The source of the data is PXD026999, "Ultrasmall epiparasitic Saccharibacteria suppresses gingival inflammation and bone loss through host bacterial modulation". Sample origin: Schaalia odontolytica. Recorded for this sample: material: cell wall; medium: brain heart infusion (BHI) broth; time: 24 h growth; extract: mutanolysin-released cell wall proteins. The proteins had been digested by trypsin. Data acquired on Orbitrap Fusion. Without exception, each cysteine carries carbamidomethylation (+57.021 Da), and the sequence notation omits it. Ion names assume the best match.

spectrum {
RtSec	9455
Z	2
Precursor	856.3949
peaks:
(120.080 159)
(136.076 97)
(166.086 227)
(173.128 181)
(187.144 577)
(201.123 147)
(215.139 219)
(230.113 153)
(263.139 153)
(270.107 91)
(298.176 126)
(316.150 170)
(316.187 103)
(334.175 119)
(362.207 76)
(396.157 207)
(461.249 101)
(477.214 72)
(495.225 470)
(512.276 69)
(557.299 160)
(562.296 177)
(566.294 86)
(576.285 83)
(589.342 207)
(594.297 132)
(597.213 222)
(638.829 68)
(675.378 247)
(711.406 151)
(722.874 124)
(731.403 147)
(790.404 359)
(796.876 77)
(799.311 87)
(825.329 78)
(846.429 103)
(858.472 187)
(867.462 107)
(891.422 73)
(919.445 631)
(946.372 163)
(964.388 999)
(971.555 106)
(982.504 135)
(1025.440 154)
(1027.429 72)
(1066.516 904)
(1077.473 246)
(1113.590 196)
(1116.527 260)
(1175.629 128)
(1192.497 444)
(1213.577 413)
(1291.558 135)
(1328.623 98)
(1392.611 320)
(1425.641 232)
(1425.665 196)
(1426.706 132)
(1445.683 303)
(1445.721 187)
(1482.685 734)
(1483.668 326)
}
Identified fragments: {"461.249": "y4", "562.296": "y5 +T", "675.378": "y6 +L", "790.404": "y7 +D", "919.445": "y8 +E", "1066.516": "y9 +F", "1213.577": "y10 +F", "1328.623": "y11 +D", "1425.665": "y12 +P", "1482.685": "y13 +G", "230.113": "b2 +TQ", "796.876": "y14-18^2", "270.107": "b3-17", "120.080": "imm F"}
Peptide matches:
- TQGPDFFEDLTSQAR (0.90)
Modifications: none
Chemical formula: C74H110N20O27
Error: -5.7 ppm
Bonds covered: 10 of 14